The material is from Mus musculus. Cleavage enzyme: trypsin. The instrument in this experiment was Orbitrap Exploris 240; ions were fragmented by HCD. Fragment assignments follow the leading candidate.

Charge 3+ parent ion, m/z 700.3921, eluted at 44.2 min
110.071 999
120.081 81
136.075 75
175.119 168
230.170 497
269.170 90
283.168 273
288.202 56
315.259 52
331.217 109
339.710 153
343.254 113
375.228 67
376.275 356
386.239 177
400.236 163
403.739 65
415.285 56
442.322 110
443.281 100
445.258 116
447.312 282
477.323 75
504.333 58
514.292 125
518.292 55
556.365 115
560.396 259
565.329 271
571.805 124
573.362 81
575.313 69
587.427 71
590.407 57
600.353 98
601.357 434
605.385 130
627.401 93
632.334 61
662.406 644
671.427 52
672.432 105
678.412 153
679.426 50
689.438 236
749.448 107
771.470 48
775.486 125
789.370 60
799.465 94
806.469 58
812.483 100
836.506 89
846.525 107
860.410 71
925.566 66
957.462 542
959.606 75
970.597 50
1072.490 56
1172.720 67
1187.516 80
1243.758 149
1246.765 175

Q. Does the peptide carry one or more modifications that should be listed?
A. Yes. To be listed: a TMT 6/10/11-plex tag on the N-terminus and a TMT 6/10/11-plex tag on K15.

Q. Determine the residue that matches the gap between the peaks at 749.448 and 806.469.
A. For a gap of 57.021, the match is glycine (G), with residue mass 57.021.

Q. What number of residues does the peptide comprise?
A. 15 residues in total.

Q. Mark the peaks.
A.
ion	m/z
y1+ +K(tmt)	376.275
y2+ +A	447.312
y3+ +L	560.396
y4+ +E	689.438
y5+ +F	836.506
b1+ +(tmt)-T	331.217
b3+ +PH	565.329
b3++	283.168
b4+ +L	678.412
b4++	339.710
b5+ +A	749.448
b5++	375.228
b6+ +G	806.469
b6++	403.739
b8++ +TQ	518.292
b9++ +N	575.313
b10++ +N	632.334
y4-H2O+	671.427
b7-H2O++	445.258
Imm-H	110.071
Imm-F	120.081
tag ion	230.170

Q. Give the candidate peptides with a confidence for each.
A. (tmt)-TPHLAGTQNNFELAK(tmt)
Estimated confidence: 99%